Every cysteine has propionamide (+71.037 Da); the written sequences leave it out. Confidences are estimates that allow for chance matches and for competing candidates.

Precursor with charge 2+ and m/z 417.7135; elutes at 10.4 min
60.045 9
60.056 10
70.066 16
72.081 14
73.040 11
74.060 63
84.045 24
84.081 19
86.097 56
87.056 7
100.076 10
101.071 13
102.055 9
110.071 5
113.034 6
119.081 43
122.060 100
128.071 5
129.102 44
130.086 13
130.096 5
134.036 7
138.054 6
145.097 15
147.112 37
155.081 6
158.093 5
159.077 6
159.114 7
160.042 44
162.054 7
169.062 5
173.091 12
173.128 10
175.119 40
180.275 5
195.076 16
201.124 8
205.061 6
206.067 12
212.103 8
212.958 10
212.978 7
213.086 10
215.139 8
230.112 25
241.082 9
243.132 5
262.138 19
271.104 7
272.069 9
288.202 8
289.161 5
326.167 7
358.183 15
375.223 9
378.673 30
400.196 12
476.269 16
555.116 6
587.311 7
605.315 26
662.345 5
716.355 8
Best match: TQETLDK, probability 99%
Mods: none | Calculated monoisotopic mass: 833.4131 Da | Precursor error: -0.7 ppm | Matched intensity: 40% | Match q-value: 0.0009 | Precursor neutral mass: 833.412 Da | Stretches of unproven order: T1-Q2
Peak labels: a(1) 74.060; imm. E-H2O 84.045; imm. K-NH3 84.081; imm. L/I 86.097; imm. Q 101.071; imm. E 102.055; y(1)-H2O 129.102; y(1)-NH3 130.086; y(1) 147.112; b(2)-H2O 212.103; b(2)-NH3 213.086; b(2) 230.112; y(2) 262.138; y(6)-H2O++ 358.183; y(3) 375.223; y(4) 476.269; y(5) 605.315

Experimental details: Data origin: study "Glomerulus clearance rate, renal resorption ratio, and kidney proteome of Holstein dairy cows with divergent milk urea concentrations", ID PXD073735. Biological source: Bos taurus. Conditions of this sample: strain: German Holstein; material: kidney cortex and medulla; medium: total mixed ration, 15% crude protein. Proteolysis: trypsin. The data come from Q Exactive HF.